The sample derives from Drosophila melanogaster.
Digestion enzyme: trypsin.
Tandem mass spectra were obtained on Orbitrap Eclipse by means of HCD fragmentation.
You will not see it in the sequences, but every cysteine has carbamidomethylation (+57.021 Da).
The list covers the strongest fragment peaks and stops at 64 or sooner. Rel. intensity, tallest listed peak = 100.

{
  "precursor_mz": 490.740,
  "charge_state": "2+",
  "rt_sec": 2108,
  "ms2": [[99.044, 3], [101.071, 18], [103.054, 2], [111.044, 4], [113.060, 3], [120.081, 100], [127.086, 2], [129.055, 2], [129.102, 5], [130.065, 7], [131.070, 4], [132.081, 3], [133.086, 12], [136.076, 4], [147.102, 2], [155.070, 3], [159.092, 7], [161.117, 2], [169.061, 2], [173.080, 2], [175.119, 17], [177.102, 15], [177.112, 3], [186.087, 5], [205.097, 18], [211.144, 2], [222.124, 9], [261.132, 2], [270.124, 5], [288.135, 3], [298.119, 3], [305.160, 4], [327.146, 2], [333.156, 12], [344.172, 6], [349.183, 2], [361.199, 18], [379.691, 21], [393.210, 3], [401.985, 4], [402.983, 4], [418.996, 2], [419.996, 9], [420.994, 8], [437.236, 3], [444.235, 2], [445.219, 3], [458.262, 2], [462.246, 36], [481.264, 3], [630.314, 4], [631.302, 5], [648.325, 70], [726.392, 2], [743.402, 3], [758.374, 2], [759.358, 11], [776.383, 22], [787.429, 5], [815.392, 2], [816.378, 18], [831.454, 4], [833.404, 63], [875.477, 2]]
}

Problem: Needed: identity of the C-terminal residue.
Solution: That is arginine (R).

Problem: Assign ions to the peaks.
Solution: y1 175.119; y2 361.199; y3 462.246; y4 648.325; y5 776.383; y6 833.404; b2 205.097; b3 333.156; y2-NH3 344.172; y3-H2O 444.235; y3-NH3 445.219; y4-H2O 630.314; y4-NH3 631.302; y5-H2O 758.374; y5-NH3 759.358; y5-H2O^2+ 379.691; y6-H2O 815.392; y6-NH3 816.378; a2 177.102; a3 305.160; int GQ 186.087; int WT-H2O 270.124; int WT 288.135; Imm-Q 101.071; Imm-F 120.081; Imm-W 159.092

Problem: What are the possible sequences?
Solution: FGQWTWR
Confidence: confident
Lower-ranked matches: none in contention

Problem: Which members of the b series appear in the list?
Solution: b2 and b3.